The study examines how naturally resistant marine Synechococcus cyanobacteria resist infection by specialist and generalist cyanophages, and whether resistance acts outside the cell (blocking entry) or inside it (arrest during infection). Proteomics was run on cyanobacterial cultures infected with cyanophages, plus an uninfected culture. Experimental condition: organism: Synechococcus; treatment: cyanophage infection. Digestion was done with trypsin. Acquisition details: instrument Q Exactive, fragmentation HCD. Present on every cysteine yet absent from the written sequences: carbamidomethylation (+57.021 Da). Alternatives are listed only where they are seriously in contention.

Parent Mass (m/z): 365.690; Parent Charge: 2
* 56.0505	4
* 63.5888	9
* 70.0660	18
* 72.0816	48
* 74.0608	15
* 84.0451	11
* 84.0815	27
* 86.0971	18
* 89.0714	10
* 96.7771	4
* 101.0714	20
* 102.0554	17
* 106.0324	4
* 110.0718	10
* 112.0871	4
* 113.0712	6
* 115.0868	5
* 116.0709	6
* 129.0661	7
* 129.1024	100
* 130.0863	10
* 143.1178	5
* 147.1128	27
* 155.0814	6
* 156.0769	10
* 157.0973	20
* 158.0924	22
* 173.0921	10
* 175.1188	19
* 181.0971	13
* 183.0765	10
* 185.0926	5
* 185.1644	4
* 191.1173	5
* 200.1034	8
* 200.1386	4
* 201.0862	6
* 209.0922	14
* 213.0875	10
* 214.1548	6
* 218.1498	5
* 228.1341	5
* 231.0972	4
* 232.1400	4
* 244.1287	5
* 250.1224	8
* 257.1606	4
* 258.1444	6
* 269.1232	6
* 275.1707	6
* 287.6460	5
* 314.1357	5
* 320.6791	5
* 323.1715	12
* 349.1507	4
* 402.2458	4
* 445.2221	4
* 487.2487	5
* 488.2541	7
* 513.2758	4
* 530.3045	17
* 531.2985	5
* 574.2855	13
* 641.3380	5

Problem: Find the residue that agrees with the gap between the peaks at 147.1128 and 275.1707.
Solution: The gap comes to 128.0579. The residue that fits is glutamine (Q), residue mass 128.0586.

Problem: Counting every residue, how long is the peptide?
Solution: Residues: 7.

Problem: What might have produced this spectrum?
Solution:
1. GVSPDQK (85%)

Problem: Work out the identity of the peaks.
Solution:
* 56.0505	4 ?
* 63.5888	9 ?
* 70.0660	18 imm. P
* 72.0816	48 imm. V
* 74.0608	15 ?
* 84.0451	11 imm. Q-NH3
* 84.0815	27 imm. K-NH3
* 86.0971	18 ?
* 89.0714	10 ?
* 96.7771	4 ?
* 101.0714	20 imm. Q
* 102.0554	17 ?
* 106.0324	4 ?
* 110.0718	10 ?
* 112.0871	4 ?
* 113.0712	6 ?
* 115.0868	5 ?
* 116.0709	6 ?
* 129.0661	7 ?
* 129.1024	100 a2+
* 130.0863	10 y1-NH3+
* 143.1178	5 ?
* 147.1128	27 y1+
* 155.0814	6 ?
* 156.0769	10 ?
* 157.0973	20 b2+
* 158.0924	22 ?
* 173.0921	10 ?
* 175.1188	19 ?
* 181.0971	13 ?
* 183.0765	10 ?
* 185.0926	5 ?
* 185.1644	4 ?
* 191.1173	5 ?
* 200.1034	8 ?
* 200.1386	4 ?
* 201.0862	6 ?
* 209.0922	14 ?
* 213.0875	10 ?
* 214.1548	6 ?
* 218.1498	5 ?
* 228.1341	5 ?
* 231.0972	4 ?
* 232.1400	4 ?
* 244.1287	5 b3+
* 250.1224	8 ?
* 257.1606	4 y2-H2O+
* 258.1444	6 y2-NH3+
* 269.1232	6 ?
* 275.1707	6 y2+
* 287.6460	5 y5++
* 314.1357	5 ?
* 320.6791	5 ?
* 323.1715	12 b4-H2O+
* 349.1507	4 ?
* 402.2458	4 ?
* 445.2221	4 ?
* 487.2487	5 y4+
* 488.2541	7 ?
* 513.2758	4 ?
* 530.3045	17 ?
* 531.2985	5 ?
* 574.2855	13 y5+
* 641.3380	5 ?

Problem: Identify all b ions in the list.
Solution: b2 and b3.